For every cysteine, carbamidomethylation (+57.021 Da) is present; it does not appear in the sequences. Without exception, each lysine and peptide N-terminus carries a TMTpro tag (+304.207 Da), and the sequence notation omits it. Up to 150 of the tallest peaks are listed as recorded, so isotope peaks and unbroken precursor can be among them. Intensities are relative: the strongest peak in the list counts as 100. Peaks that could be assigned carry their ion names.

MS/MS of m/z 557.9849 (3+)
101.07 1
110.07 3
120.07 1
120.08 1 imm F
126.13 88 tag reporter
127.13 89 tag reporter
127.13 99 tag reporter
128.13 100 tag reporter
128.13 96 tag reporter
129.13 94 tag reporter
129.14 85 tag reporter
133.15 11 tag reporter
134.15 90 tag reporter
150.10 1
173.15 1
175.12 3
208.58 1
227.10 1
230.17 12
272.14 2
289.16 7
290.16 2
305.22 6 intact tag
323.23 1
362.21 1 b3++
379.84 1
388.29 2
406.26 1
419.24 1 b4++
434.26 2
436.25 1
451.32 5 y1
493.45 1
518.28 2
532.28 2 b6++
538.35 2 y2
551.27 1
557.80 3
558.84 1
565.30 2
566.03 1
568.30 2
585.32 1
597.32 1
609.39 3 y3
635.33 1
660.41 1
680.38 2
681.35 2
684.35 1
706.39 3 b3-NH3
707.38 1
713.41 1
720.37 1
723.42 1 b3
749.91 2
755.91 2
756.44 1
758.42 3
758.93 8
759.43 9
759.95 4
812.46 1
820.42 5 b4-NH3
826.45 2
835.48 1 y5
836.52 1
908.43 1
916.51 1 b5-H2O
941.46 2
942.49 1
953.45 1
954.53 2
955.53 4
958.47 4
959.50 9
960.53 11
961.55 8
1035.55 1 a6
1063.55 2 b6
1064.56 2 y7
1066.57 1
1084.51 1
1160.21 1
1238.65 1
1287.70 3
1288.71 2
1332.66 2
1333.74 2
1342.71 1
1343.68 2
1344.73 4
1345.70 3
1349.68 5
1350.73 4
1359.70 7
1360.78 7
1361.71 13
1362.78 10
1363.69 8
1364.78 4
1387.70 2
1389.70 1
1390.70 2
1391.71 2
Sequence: FRDNPEASK
P(correct): 90%
Calculated mass: 1670.9237 Da
Precursor error: +5.5 ppm
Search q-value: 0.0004
Taxon: Mus musculus
Neutral mass: 1670.933 Da
Order not fixed by the main ion series: F1-R2, P5-E6

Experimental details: Taxon: Mus musculus. Recorded for this sample: material: medial prefrontal cortex. Proteins were digested with trypsin. Mass spectrometer: Orbitrap Fusion Lumos.